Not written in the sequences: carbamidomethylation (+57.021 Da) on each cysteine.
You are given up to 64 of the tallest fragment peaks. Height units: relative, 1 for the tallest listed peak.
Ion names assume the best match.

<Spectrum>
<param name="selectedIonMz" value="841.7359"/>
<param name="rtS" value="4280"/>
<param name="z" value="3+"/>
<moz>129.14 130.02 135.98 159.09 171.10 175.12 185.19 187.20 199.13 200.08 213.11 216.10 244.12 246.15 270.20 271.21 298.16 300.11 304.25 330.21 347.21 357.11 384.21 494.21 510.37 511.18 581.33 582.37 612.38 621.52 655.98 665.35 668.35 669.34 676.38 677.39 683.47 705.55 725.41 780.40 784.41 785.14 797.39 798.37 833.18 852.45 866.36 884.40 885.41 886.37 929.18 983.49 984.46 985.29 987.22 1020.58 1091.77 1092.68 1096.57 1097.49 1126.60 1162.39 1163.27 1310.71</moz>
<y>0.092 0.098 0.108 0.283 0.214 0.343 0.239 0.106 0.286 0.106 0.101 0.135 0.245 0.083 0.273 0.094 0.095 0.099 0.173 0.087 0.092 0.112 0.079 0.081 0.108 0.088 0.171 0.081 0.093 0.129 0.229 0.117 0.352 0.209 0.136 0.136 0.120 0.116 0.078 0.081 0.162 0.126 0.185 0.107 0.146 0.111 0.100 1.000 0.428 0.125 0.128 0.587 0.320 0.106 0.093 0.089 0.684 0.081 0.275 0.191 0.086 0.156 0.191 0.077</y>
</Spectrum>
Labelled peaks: y1+ +R = 175.12, y2+ +A = 246.15, y3+ +T = 347.21, y4+ +Y = 510.37, y5+ +A = 581.33, y6+ +S = 668.35, y7+ +E = 797.39, y8+ +S = 884.40, y9+ +V = 983.49, y10+ +L = 1096.57, b2+ +GW = 244.12, b3+ +L = 357.11, b8+ = 852.45, b10+ +NC = 1126.60, b11++ +D = 621.52, y3-NH3+ = 330.21, y7-NH3+ = 780.40, y8-H2O+ = 866.36, b11-H2O++ = 612.38, b12-H2O+ = 1310.71, b13-H2O++ = 705.55, a2+ = 216.10, a7+ = 725.41, b12-H2O++ or y18+++ = 655.98, immonium Y = 135.98, immonium W = 159.09, y5+ isotope = 582.37, y7+ isotope = 798.37, y8+ isotope = 885.41, y9+ isotope = 984.46, y10+ isotope = 1097.49
Ranked matches:
1. GWLTTHGVNCDSVLVSESAYTAR: 0.99
Mods: only the fixed ones
Elemental formula: C108H167N31O37S
Precursor mass error: -0.0 ppm
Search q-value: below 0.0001
Protein: Adenosine kinase (MSMEG_4270, A0R059)
Location: 79-101
Neutral mass: 2522.186 Da
Residues whose order the peaks leave open: G1-W2, T4-V8, N9-C10, S12-V13

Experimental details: This sample is of Mycolicibacterium smegmatis origin. Sample conditions: material: whole cells; medium: Middlebrook 7H9; time: mid-exponential phase (OD600 0.8); genotype: nagA deletion mutant. Peptides were produced with trypsin as the protease. Instrument: Orbitrap Fusion. Fragment m/z values are accurate only to about 0.5.